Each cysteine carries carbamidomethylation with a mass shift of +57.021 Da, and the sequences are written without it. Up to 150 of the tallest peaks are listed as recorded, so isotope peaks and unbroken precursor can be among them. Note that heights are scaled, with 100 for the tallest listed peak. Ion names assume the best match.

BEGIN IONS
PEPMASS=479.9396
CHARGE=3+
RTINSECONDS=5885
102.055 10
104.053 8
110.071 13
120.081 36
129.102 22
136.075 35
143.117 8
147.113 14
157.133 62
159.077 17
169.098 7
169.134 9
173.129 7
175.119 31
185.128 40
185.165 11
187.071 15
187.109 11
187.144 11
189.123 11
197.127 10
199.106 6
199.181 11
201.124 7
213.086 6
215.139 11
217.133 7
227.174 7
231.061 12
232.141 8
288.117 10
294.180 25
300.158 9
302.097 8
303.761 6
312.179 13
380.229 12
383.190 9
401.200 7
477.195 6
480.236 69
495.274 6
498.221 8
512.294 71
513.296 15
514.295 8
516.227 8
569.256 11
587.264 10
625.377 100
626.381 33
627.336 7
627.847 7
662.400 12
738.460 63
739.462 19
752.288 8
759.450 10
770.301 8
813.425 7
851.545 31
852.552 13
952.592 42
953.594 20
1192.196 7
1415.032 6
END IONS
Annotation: 110.071 -> H immonium; 157.133 -> a2; 159.077 -> internal AD-CO; 173.129 -> internal LS-CO; 175.119 -> y1; 185.128 -> b2; 187.071 -> internal AD; 187.144 -> internal TL-CO; 197.127 -> internal TL-H2O; 199.181 -> internal LI-CO; 201.124 -> internal LS; 215.139 -> internal TL; 227.174 -> internal LI; 231.061 -> internal DN(deam); 288.117 -> internal N(deam)AT; 300.158 -> b3; 302.097 -> internal ADN(deam); 312.179 -> y2; 401.200 -> internal N(deam)ATL; 495.274 -> y4-NH3; 512.294 -> y4; 513.296 -> y4 M+1; 514.295 -> y4 M+2; 569.256 -> b6-H2O; 587.264 -> b6; 625.377 -> y5; 626.381 -> y5 M+1; 627.336 -> y11^2; 738.460 -> y6; 739.462 -> y6 M+1; 813.425 -> b8; 851.545 -> y7; 852.552 -> y7 M+1; 952.592 -> y8; 953.594 -> y8 M+1
Best match: IADN(deam)ATLILSLHR
Confidence in the match: 0.95
Mods: deamidation on N4 | Theoretical neutral mass: 1436.7987 Da | Precursor mass error: -1.2 ppm | Backbone bonds with an ion: 9 of 12

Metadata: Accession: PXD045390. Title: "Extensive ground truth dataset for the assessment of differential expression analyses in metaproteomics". Proteins were subjected to digestion with trypsin. Fragmentation: HCD; instrument: Orbitrap Exploris 480.